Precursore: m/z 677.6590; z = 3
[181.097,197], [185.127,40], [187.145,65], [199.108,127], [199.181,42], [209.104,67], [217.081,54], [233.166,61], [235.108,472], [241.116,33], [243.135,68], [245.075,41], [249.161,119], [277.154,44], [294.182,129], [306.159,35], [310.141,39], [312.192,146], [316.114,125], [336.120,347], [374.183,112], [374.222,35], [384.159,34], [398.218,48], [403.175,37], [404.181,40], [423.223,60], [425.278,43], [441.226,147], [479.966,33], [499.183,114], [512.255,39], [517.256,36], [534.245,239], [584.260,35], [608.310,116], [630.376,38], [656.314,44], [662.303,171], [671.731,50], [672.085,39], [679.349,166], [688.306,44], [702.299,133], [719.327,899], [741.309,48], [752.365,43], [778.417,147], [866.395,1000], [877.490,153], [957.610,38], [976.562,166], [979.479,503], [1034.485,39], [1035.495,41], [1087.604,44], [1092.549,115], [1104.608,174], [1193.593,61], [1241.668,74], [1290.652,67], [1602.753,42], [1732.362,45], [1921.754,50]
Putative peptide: DGYYLEPTILFGQNNMR
How sure: secure
Elemental formula: C91H135N23O28S; Precursor mass error: -0.8 ppm; Explained intensity: 59%; Backbone bonds with an ion: 10 of 16; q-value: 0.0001; Order taken from the database: D1-Y3, L5-E6, P7-T8, M16-R17
Fragment assignments:
- 866.40: y7
- 719.33: y6
- 979.48: y8
- 336.12: b3
- 534.25: y4
- 181.10: int(PT-H2O)
- 662.30: y5
- 312.19: int(PTI)
- 702.30: y6-NH3
- 294.18: int(PTI-H2O)
- 199.11: int(PT)
- 249.16: int(YL-CO)
- 1092.55: y9
- 499.18: b4
- 243.14: int(LE)
- 1290.65: y11
- 741.31: b6
- 277.15: int(YL)
- 425.28: int(PTIL)
- 1035.50: b9-H2O iso1
- 1034.49: b9-H2O
- 403.18: y3-NH3
- 306.16: y2

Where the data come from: Proteomics of empty E. coli prey bdelloplasts left after predation by a Bdellovibrio bacteriovorus mutant lacking the MIDAS adhesin gene bd0875. The aim was to show that predator proteins secreted during failed invasion remain in the dead prey. A single enriched sample was analysed. Enzymatic digestion was performed using trypsin. Acquired on Q Exactive with HCD.